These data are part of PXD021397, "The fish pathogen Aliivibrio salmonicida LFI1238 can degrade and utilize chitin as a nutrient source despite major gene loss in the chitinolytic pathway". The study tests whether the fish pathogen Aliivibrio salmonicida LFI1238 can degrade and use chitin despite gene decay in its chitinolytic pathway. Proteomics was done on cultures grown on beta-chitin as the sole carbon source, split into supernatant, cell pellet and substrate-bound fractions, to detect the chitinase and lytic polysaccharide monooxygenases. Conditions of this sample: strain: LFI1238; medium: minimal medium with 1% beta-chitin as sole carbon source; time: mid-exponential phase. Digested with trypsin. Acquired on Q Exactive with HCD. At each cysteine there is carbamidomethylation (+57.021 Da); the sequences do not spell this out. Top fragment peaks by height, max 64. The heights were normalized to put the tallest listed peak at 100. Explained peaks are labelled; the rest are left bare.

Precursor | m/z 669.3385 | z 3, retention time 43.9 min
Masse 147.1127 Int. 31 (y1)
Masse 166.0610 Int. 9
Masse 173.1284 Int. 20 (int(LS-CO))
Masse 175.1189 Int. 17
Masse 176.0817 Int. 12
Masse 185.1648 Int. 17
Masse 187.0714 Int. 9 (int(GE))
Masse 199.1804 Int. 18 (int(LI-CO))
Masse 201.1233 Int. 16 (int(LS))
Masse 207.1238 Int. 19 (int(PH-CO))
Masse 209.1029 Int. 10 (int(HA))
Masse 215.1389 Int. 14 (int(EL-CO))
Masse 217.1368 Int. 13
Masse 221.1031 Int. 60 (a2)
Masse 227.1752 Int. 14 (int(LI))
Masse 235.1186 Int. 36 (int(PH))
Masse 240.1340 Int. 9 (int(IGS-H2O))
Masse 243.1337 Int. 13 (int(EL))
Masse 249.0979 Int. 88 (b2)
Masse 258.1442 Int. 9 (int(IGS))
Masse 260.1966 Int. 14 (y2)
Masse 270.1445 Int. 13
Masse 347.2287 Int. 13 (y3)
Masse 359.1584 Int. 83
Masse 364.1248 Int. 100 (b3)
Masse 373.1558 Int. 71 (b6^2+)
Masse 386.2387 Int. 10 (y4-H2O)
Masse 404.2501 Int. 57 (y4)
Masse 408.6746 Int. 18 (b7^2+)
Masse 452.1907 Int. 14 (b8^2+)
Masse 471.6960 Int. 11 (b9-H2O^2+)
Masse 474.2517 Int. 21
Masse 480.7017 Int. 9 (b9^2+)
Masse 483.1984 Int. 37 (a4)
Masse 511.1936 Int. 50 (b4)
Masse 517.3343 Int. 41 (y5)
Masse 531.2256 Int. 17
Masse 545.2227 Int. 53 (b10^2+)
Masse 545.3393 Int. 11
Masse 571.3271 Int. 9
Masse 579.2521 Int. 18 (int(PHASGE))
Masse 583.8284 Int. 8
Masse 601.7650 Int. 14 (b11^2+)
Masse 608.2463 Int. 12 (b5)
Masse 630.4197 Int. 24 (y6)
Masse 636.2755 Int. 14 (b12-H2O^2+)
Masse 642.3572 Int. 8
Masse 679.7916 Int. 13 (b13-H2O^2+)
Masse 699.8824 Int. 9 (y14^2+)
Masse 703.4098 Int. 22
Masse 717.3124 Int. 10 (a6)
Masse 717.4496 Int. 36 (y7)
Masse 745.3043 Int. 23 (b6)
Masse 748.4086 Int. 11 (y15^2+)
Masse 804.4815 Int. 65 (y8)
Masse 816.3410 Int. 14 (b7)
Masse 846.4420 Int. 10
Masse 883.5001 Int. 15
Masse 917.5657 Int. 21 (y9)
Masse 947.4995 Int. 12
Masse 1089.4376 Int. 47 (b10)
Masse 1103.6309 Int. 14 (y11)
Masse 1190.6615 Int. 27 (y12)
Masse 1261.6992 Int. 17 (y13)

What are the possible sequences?
[Gln->pyro-Glu]-QHDFPHASGELSSLIGSIK
Conf.: high, 99%
Alternatives: none in contention

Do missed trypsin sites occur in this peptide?
Missed cleavages: none.

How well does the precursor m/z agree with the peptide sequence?
The computed m/z is 669.3374; the error is therefore +1.6 ppm.